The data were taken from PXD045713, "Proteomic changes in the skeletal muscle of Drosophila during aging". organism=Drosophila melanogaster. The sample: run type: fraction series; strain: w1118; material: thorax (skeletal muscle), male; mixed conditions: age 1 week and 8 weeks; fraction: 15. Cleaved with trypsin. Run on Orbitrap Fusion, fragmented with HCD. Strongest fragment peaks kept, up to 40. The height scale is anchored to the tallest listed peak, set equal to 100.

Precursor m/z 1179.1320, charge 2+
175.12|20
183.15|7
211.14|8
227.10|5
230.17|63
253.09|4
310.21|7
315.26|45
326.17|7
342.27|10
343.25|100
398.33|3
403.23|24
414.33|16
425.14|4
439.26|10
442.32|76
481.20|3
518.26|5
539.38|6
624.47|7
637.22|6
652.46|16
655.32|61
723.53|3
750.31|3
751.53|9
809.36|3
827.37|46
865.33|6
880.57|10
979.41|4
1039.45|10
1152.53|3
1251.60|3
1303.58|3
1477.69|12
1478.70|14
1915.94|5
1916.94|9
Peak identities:
mz,ion
175.12,y(1)
403.23,y(3)
518.26,y(4)
655.32,y(5)
827.37,y(7)
1039.45,y(9)
1152.53,y(10)
1251.60,y(11)
1477.69,y(13)
1915.94,y(17)
343.25,b(1)
442.32,b(2)
539.38,b(3)
652.46,b(4)
751.53,b(5)
880.57,b(6)
809.36,y(7)-H2O
315.26,a(1)
414.33,a(2)
624.47,a(4)
723.53,a(5)
183.15,int(PI-CO)
211.14,int(PI)
227.10,int(EP)
253.09,int(DH)
310.21,int(VPI)
326.17,int(VEP)
425.14,int(DGDH)
439.26,int(PIVE)
481.20,int(DHDL)
637.22,int(PDGDHD)
230.17,whole tag
1478.70,y(13) isotope
1916.94,y(17) isotope
Sequence: (+229.16)-IVPIVEPEVLPDGDHDLDR
Reliability: confident
Theoretical neutral mass: 2356.2477 Da
Explained intensity: 96%
Order not fixed by the main ion series: P7-E8, P11-D12, G13-D14, L17-D18